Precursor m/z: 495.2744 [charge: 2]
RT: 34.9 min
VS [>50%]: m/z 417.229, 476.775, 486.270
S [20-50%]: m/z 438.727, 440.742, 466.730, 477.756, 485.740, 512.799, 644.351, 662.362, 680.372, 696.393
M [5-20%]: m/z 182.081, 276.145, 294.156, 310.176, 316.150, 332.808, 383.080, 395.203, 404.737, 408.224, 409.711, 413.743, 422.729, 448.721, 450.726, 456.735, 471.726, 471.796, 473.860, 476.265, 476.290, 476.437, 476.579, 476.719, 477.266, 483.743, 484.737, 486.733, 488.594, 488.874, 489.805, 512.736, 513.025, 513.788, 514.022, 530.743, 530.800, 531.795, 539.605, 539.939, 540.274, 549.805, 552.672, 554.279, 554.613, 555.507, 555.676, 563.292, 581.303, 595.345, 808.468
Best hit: GVHTVSVKY
Assignment confidence: high, 99%
Calculated monoisotopic mass: 988.5342 Da | Precursor mass error: +0.1 ppm | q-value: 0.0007 | Organism: Homo sapiens | Observed mass: 988.534 Da
Peak identities: 182.081 -> y1 +Y | 310.176 -> y2 +K | 595.345 -> y5 +VSV | 696.393 -> y6 +T | 417.229 -> y7++ +H | 294.156 -> b3 +GVH | 395.203 -> b4 +T | 581.303 -> b6 +VS | 680.372 -> b7 +V | 808.468 -> b8 +K | 404.737 -> b8++ | 408.224 -> y7-H2O++ | 276.145 -> b3-H2O | 476.265 -> b5-H2O | 563.292 -> b6-H2O | 662.362 -> b7-H2O | 486.270 -> precursor-H2O++

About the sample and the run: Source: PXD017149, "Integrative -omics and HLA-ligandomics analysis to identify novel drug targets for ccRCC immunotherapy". The biological source of the sample is Homo sapiens. Experimental condition: material: kidney tumor tissue; clinical group: clear cell renal cell carcinoma. Proteolytic digestion was not part of the sample preparation. Instrument: LTQ Orbitrap (fragmentation by CID).